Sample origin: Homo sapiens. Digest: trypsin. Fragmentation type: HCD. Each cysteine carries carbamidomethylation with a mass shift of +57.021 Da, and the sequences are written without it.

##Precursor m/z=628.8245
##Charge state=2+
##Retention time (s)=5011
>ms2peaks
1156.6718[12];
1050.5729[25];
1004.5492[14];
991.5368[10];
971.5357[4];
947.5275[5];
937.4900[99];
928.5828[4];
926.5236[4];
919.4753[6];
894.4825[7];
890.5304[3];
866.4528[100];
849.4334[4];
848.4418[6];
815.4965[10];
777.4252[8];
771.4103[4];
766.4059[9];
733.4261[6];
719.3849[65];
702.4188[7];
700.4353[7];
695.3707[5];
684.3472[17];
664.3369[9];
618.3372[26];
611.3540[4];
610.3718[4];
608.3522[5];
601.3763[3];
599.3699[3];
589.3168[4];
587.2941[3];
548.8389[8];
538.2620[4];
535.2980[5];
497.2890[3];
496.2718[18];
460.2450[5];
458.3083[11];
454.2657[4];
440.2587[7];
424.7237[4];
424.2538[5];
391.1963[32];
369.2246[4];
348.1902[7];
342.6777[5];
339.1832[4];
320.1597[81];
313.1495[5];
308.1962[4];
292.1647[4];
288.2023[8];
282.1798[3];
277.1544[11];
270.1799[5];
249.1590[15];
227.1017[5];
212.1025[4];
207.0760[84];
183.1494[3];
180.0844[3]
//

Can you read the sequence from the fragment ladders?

The precursor appears at m/z 628.8245 with charge 2+; its neutral mass is 1255.634 Da.

The y-ion series, read from the C-terminus, with a start of 19.018 (water plus a proton):
y2 288.2023: +269.1845 = a gap that could be L/I + R
y4 458.3083: +170.1060 = a gap that could be A + V, or G + L/I
y5 618.3372: +160.0289 = C(+57.02)
y6 719.3849: +101.0477 = T
y7 866.4528: +147.0679 = F
y8 937.4900: +71.0372 = A
y9 1050.5729: +113.0829 = L/I
Step from the final y ion to the whole peptide (MH+): 206.07 = Y with the terminal +43.01

b ladder from the N-terminus, baseline proton = 1.007:
b1 207.0760: +206.0687 = Y with the terminal +43.01
b2 320.1597: +113.0837 = L/I
b3 391.1963: +71.0366 = A
b4 538.2620: +147.0657 = F

These steps get as far as [Carbamyl]-YLAFTC[gap 170.1060][gap 269.1845], leaving the gaps open. I and L are not distinguished.

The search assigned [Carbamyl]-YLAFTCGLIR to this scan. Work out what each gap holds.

Gap 170.1060 -> GL (170.106)
Gap 269.1845 -> IR (269.185)
The peptide's calculated mass is 1255.638 Da.

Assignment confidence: near certain, 99%
Identified fragments:
mz,ion
207.0760,b1
288.2023,y2
292.1647,a2
320.1597,b2
391.1963,b3
424.7237,y7-18(2+)
458.3083,y4
460.2450,y8-18(2+)
538.2620,b4
618.3372,y5
719.3849,y6
848.4418,y7-18
849.4334,y7-17
866.4528,y7
919.4753,y8-18
937.4900,y8
1050.5729,y9